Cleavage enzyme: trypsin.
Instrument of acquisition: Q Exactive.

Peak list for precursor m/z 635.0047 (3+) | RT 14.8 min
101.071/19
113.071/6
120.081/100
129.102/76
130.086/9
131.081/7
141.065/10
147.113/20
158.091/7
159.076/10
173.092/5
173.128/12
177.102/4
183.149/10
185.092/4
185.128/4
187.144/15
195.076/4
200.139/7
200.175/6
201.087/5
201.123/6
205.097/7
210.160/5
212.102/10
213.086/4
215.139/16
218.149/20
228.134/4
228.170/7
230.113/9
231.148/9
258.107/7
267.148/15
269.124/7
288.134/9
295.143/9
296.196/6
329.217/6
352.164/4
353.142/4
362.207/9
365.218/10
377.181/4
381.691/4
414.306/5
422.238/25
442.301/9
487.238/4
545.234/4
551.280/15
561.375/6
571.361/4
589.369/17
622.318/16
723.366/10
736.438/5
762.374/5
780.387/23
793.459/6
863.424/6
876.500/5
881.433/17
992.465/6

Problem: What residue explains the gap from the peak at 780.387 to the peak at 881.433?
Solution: Gap: 101.046 | Match: threonine (T) | Residue mass: 101.048

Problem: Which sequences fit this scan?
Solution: KVTIFFGTQTGTAEGFAK
Confidence: 0.99

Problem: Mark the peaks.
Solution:
147.113 → y1
218.149 → y2
365.218 → y3
422.238 → y4
551.280 → y5
622.318 → y6
723.366 → y7
780.387 → y8
881.433 → y9
228.170 → b2
329.217 → b3
442.301 → b4
589.369 → b5
736.438 → b6
793.459 → b7
129.102 → y1-H2O
130.086 → y1-NH3
200.139 → y2-H2O
201.123 → y2-NH3
762.374 → y8-H2O
381.691 → y8-H2O^2+
863.424 → y9-H2O
992.465 → y10-NH3
210.160 → b2-H2O
571.361 → b5-H2O
876.500 → b8-H2O
200.175 → a2
414.306 → a4
561.375 → a5
131.081 → int(GT-CO)
141.065 → int(GT-H2O)
159.076 → int(GT)
173.092 → int(TA)
177.102 → int(FG-CO)
187.144 → int(TI-CO)
201.087 → int(AE)
205.097 → int(FG)
212.102 → int(TQ-H2O)
215.139 → int(TI)
230.113 → int(TQ)
258.107 → int(AEG)
267.148 → int(FF-CO)
295.143 → int(FF)
352.164 → int(FFG)
362.207 → int(TIF)
101.071 → imm. Q
120.081 → imm. F

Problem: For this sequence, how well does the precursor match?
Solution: Theoretical m/z 635.0035; mass error +1.9 ppm.